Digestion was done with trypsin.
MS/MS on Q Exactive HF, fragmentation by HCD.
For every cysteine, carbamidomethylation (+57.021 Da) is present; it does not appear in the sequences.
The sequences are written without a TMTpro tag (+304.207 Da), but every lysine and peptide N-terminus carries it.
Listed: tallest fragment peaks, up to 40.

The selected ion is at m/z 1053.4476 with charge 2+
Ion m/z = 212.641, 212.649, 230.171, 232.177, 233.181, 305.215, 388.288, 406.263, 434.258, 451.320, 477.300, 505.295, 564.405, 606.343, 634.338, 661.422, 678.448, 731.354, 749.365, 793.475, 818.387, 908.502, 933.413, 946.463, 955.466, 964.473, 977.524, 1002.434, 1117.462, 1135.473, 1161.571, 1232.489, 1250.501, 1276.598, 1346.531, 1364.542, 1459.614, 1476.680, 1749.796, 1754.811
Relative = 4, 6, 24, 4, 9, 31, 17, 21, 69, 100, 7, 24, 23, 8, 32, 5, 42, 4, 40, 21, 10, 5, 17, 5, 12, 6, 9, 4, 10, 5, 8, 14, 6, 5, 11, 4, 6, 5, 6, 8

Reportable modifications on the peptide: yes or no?
Yes. Modification list: phosphorylation on S5 and phosphorylation on S7.

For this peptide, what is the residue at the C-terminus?
Residue: lysine (K).

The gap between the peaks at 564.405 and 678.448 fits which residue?
Subtraction gives 114.043, which matches the residue mass of asparagine (N) (114.043).

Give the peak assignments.
intact tag 305.215
a1 406.263
b1 434.258
y1 451.320
a2 477.300
b2 505.295
y2 564.405
a3 606.343
b3 634.338
y3-NH3 661.422
y3 678.448
b4-H2O 731.354
b4 749.365
y4 793.475
b5-H3PO4 818.387
y5 908.502
b6-H3PO4 933.413
y6-H3PO4 977.524

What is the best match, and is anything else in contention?
* EAEDS[+79.9663]DS[+79.9663]DDNIK (prob. 99%)

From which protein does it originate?
Protein IWS1 homolog (Iws1, Q8C1D8), residues 454 to 465.

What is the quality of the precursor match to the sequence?
We calculate m/z 1053.4441, so the error is +3.3 ppm.